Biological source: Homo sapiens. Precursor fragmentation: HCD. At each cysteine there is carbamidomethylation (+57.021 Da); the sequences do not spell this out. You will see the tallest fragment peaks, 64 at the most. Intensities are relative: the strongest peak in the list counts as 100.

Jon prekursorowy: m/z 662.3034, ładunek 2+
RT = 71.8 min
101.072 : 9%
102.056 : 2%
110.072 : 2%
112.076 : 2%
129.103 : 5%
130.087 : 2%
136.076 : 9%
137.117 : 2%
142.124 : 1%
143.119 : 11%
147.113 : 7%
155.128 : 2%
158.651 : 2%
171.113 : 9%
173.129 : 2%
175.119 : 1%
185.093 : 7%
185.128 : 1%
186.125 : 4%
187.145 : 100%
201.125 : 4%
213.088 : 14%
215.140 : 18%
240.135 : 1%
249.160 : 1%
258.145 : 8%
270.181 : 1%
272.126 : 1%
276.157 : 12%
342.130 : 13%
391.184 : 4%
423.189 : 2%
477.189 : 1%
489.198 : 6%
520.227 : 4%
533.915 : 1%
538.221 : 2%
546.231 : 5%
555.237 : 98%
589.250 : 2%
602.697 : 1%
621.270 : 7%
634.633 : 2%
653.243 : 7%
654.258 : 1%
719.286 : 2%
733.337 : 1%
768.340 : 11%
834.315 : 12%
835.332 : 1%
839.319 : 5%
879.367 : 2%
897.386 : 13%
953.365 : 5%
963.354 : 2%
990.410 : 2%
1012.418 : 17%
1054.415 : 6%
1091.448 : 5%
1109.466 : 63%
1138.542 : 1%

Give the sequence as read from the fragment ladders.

With a charge of 2+, the precursor at m/z 662.3034 amounts to 1322.592 Da as a neutral molecule.

The y ladder begins at 19.018 (water plus a proton) and is read from the C-terminus:
y1 147.113: +128.095 = K
y2 276.157: +129.044 = E
y3 391.184: +115.027 = D
y4 520.227: +129.043 = E
y5 621.270: +101.043 = T
y6 768.340: +147.070 = F
y7 897.386: +129.046 = E
y8 1012.418: +115.032 = D
y9 1109.466: +97.048 = P
Spacing between the final y ion and MH+: 214.13 = perhaps L/I + T (order unknown)

Combined: [214.13 Da]PDEFTEDEK. These steps give only the mass of each gap.

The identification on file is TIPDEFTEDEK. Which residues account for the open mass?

214.13 Da is TI, whose residues add up to 214.132.
The peptide's calculated mass is 1322.588 Da.

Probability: 0.99
Fragment assignments: {"147.113": "y1", "276.157": "y2", "391.184": "y3", "520.227": "y4", "621.270": "y5", "768.340": "y6", "897.386": "y7", "1012.418": "y8", "1109.466": "y9", "555.237": "y9++", "215.140": "b2", "129.103": "y1-H2O", "130.087": "y1-NH3", "258.145": "y2-H2O", "879.367": "y7-H2O", "1091.448": "y9-H2O", "546.231": "y9-H2O++", "187.145": "a2", "185.093": "internal PD-CO", "213.088": "internal PD", "342.130": "internal PDE", "489.198": "internal PDEF", "719.286": "internal PDEFTE", "102.056": "Imm-E"}